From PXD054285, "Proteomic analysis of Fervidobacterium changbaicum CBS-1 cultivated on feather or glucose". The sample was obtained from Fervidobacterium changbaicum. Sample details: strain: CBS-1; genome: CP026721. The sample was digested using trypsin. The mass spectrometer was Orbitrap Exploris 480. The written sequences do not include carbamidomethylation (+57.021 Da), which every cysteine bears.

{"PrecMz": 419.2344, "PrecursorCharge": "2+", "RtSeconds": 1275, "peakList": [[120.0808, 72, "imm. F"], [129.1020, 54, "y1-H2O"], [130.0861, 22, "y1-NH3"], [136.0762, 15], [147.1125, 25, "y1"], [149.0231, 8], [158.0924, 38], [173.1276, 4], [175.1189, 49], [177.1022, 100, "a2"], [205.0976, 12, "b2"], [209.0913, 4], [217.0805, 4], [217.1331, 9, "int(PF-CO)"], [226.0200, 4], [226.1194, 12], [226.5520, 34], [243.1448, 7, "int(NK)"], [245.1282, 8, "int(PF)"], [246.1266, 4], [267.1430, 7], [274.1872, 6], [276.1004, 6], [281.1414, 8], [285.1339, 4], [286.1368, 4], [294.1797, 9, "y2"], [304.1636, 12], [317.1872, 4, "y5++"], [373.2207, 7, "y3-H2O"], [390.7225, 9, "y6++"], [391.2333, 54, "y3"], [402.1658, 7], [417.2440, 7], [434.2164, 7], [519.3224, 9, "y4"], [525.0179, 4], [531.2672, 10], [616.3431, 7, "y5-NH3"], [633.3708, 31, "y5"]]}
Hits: {"GFNKPFK": 0.99}
Mods: none; Molecular formula: C41H60N10O9; Monoisotopic mass: 836.4545 Da; Precursor mass error: -0.3 ppm; Backbone bonds with an ion: 6 of 6; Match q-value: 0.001; Stretches of unproven order: none